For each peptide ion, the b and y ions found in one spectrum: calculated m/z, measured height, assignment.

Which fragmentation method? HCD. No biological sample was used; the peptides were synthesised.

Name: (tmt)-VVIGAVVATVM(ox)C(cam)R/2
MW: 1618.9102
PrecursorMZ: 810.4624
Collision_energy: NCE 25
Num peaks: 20
175.119 170 y1+
329.239 999 b1+
335.150 80 y2+
428.307 859 b2+
482.185 80 y3+
541.391 779 b3+
581.253 60 y4+
598.413 200 b4+
669.450 260 b5+
682.301 100 y5+
753.338 240 y6+
768.518 360 b6+
852.407 210 y7+
867.586 270 b7+
938.624 120 b8+
951.475 110 y8+
1022.512 80 y9+
1079.534 400 y10+
1192.618 250 y11+
1291.686 250 y12+

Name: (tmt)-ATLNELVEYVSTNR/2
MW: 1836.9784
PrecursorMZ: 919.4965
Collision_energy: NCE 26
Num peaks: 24
175.119 533 y1+
289.162 133 y2+
301.207 833 b1+
390.210 100 y3+
402.255 466 b2+
477.242 500 y4+
515.339 566 b3+
576.310 200 y5+
629.382 333 b4+
739.373 999 y6+
758.425 699 b5+
868.416 599 y7+
871.509 566 b6+
967.484 366 y8+
970.577 699 b7+
1080.568 533 y9+
1099.620 966 b8+
1209.611 200 y10+
1262.683 300 b9+
1323.654 599 y11+
1361.751 466 b10+
1436.738 300 y12+
1537.786 533 y13+
1663.874 133 b13+

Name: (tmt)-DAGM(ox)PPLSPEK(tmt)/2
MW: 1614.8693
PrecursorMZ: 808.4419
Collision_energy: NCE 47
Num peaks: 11
345.197 739 b1+
376.276 509 y1+
416.234 410 b2+
473.256 999 b3+
505.318 100 y2+
602.371 519 y3+
620.291 80 b4+
689.403 200 y4+
802.487 30 y5+
899.540 70 y6+
996.593 30 y7+

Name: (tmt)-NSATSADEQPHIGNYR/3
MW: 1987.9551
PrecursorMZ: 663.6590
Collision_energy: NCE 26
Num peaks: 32
175.119 70 y1+
338.182 20 y2+
344.213 30 b1+
380.198 100 y6++
428.725 949 y7++
431.245 20 b2+
452.225 20 y3+
492.754 60 y8++
502.282 80 b3+
509.247 430 y4+
557.275 320 y9++
603.330 170 b4+
614.789 60 y10++
622.331 250 y5+
650.307 20 y11++
684.323 360 b11++
690.362 130 b5+
740.865 180 b12++
759.390 160 y6+
761.399 200 b6+
769.376 50 b13++
779.866 20 y14++
823.382 20 y15++
826.397 60 b14++
856.442 999 y7+
876.426 539 b7+
907.929 70 b15++
984.501 60 y8+
1005.469 360 b8+
1113.544 30 y9+
1133.527 430 b9+
1228.571 30 y10+

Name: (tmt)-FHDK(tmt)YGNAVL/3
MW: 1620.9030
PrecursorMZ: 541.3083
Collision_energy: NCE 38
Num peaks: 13
132.102 93 y1+
231.170 67 y2+
257.652 93 b2++
315.166 133 b3++
377.239 80 b1+
493.795 266 b4++
514.298 53 b2+
575.326 80 b5++
603.837 160 b6++
629.324 107 b3+
660.859 999 b7++
696.377 440 b8++
745.911 27 b9++

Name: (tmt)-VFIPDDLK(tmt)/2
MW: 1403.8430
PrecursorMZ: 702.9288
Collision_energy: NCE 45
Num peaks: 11
329.239 999 b1+
376.276 330 y1+
476.307 899 b2+
489.360 410 y2+
589.391 130 b3+
604.387 160 y3+
719.414 50 y4+
801.471 20 b5+
816.466 260 y5+
916.498 30 b6+
1076.619 10 y7+

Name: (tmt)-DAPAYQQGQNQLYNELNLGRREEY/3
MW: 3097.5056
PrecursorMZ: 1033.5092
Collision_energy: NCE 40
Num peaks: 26
182.081 20 y1+
345.197 999 b1+
405.199 20 y6++
416.234 529 b2+
461.741 20 y7++
513.287 140 b3+
575.304 50 y9++
584.324 679 b4+
596.267 70 y4+
696.847 10 y11++
747.387 320 b5+
752.369 10 y5+
778.379 10 y12++
809.390 20 y6+
875.446 170 b6+
922.474 10 y7+
1003.505 70 b7+
1048.511 10 y17++
1060.526 40 b8+
1149.601 20 y9+
1176.570 20 y19++
1188.585 30 b9+
1302.628 20 b10+
1342.147 20 y22++
1377.665 60 y23++
1555.750 10 y12+

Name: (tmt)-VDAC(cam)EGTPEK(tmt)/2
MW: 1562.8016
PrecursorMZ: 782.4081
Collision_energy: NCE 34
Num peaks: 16
329.239 430 b1+
376.276 509 y1+
444.266 859 b2+
505.318 30 y2+
515.303 220 b3+
602.371 999 y3+
675.333 150 b4+
703.419 110 y4+
804.376 330 b5+
861.397 150 b6+
889.483 110 y6+
962.445 410 b7+
1049.513 130 y7+
1120.551 250 y8+
1188.540 120 b9+
1235.578 160 y9+

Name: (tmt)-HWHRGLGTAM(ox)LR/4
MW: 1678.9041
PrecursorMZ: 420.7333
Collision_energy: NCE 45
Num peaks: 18
175.119 999 y1+
184.118 62 b1++
282.828 52 b4+++
288.203 406 y2+
301.835 31 b5+++
345.687 42 b3++
367.229 645 b1+
423.738 104 b4++
435.238 73 y3+
452.249 104 b5++
495.779 31 y9++
506.276 62 y4+
508.791 52 b6++
537.301 114 b7++
553.308 135 b2+
623.344 31 b9++
690.367 104 b3+
834.450 21 y8+

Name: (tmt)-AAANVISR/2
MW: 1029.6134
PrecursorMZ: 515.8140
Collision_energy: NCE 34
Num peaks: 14
175.119 699 y1+
262.151 70 y2+
301.207 300 b1+
372.244 130 b2+
375.235 40 y3+
443.282 140 b3+
474.303 40 y4+
557.324 779 b4+
588.346 60 y5+
656.393 999 b5+
659.383 120 y6+
730.421 340 y7+
769.477 420 b6+
856.509 260 b7+

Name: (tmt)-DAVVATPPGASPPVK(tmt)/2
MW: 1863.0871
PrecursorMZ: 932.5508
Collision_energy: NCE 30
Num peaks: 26
345.197 180 b1+
376.276 220 y1+
416.234 300 b2+
475.344 20 y2+
491.300 30 y8++
515.303 589 b3+
539.827 400 y9++
572.397 100 y3+
590.350 20 y10++
614.371 569 b4+
669.450 959 y4+
685.408 709 b5+
756.482 190 y5+
786.456 969 b6+
827.519 30 y6+
883.509 10 b7+
884.540 110 y7+
981.593 210 y8+
1078.646 999 y9+
1108.620 40 b10+
1179.693 140 y10+
1195.652 50 b11+
1250.731 110 y11+
1349.799 70 y12+
1448.867 10 y13+
1519.905 20 y14+

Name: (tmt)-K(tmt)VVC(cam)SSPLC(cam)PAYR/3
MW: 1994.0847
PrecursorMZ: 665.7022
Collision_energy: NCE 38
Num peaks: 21
175.119 999 y1+
294.218 370 b1++
338.182 80 y2+
343.752 360 b2++
393.286 250 b3++
473.301 240 b4++
506.272 270 y4+
516.817 260 b5++
560.333 500 b6++
587.428 140 b1+
745.417 130 b9++
779.387 110 y6+
876.440 310 y7+
910.994 50 b12++
963.472 110 y8+
1032.628 50 b5+
1050.504 140 y9+
1119.660 50 b6+
1210.534 130 y10+
1309.603 80 y11+
1408.671 70 y12+

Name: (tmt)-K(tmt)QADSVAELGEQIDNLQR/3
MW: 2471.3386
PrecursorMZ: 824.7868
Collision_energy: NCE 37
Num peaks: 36
175.119 280 y1+
294.218 50 b1++
303.178 60 y2+
358.247 50 b2++
393.766 60 b3++
416.262 40 y3+
451.279 999 b4++
494.795 709 b5++
544.329 490 b6++
579.848 599 b7++
587.428 60 b1+
644.369 829 b8++
645.331 170 y5+
700.911 250 b9++
715.487 20 b2+
729.422 170 b10++
758.416 160 y6+
786.524 20 b3+
793.943 140 b11++
857.972 80 b12++
886.474 180 y7+
901.551 160 b4+
972.028 30 b14++
988.583 100 b5+
1015.517 90 y8+
1072.538 430 y9+
1085.591 20 b16++
1087.651 70 b6+
1149.621 50 b17++
1185.622 210 y10+
1287.731 80 b8+
1314.665 110 y11+
1385.702 160 y12+
1457.836 20 b10+
1484.770 30 y13+
1571.802 90 y14+